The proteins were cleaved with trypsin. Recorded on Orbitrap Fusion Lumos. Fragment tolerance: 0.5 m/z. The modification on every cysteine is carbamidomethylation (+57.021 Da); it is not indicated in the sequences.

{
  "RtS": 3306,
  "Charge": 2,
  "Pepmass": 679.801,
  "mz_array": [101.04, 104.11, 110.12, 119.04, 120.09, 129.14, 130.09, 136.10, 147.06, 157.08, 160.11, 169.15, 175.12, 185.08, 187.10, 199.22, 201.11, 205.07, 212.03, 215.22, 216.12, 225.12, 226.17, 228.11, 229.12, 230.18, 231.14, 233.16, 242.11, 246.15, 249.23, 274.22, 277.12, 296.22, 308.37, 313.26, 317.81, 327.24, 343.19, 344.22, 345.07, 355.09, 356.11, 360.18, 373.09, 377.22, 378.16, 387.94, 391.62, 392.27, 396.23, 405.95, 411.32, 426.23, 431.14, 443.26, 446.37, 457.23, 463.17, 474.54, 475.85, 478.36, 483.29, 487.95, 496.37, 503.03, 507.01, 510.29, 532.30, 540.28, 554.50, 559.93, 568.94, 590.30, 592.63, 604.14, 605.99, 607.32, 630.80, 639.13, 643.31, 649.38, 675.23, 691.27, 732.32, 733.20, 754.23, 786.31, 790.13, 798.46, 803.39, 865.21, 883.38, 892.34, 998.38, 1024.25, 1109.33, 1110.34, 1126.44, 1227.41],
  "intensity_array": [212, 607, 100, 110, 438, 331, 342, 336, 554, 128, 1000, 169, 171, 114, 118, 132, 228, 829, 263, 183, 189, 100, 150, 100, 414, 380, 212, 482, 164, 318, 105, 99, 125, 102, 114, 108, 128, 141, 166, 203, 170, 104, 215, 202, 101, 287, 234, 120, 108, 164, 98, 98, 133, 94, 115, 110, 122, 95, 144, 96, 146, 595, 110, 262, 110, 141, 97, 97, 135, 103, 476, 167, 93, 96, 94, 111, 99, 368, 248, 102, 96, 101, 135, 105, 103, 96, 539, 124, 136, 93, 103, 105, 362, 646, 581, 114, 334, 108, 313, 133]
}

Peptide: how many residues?
The peptide is 11 residues long.

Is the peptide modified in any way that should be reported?
No modification to report.

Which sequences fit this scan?
MTQDEFETMVK
Posterior probability: 99%

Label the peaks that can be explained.
147.06: y1 | 246.15: y2 | 377.22: y3 | 478.36: y4 | 607.32: y5 | 754.23: y6 | 883.38: y7 | 998.38: y8 | 1126.44: y9 | 1227.41: y10 | 233.16: b2 | 129.14: y1-H2O | 130.09: y1-NH3 | 228.11: y2-H2O | 229.12: y2-NH3 | 360.18: y3-NH3 | 343.19: b3-H2O | 205.07: a2 | 120.09: F immonium

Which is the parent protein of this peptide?
Uncharacterized protein (SPN3US_0210, G5DEV3), residues 1 to 11.